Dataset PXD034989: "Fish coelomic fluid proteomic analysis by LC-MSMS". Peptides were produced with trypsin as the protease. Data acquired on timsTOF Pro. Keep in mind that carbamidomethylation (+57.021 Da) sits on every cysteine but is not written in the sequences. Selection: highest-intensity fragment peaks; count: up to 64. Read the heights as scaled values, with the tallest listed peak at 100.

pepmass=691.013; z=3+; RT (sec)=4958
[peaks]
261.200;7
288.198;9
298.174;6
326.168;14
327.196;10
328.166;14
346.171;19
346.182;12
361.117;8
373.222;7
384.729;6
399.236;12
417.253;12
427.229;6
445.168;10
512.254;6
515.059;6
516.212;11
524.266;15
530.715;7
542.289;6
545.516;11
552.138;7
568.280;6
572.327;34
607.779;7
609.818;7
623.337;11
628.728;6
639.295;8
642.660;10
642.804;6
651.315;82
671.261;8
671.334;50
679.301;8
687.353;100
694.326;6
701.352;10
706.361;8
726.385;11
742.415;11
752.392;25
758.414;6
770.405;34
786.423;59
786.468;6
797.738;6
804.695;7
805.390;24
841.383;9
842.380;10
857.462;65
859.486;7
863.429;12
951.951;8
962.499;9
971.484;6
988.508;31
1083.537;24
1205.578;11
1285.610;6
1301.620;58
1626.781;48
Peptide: FPTVPEVPSEMAVDFHLR
Confidence in the match: 0.98
Modified residues: none; Chemical formula: C95H143N23O27S; Share of listed intensity explained: 74%; Backbone bonds with an ion: 11 of 17; Measured neutral mass: 2070.017 Da; Residues whose order the peaks leave open: F1-T3, P8-E10, F15-H16, L17-R18
Fragment matches:
288.198,y2
298.174,PTV internal
326.168,VPE internal
328.166,b3-H2O
346.171,b3
427.229,b4-H2O
516.212,PSEMA internal
524.266,PTVPE internal
542.289,b5
572.327,y4
623.337,PTVPEV internal
639.295,PEVPSE internal
642.804,y11-NH3++
651.315,y11++
671.334,b6
687.353,y5
742.415,a7
752.392,b7-H2O
770.405,b7
786.423,y6
805.390,y14-NH3++
857.462,y7
863.429,y15++
971.484,y8-NH3
988.508,y8
1083.537,b10
1285.610,b12
1301.620,y11
1626.781,y14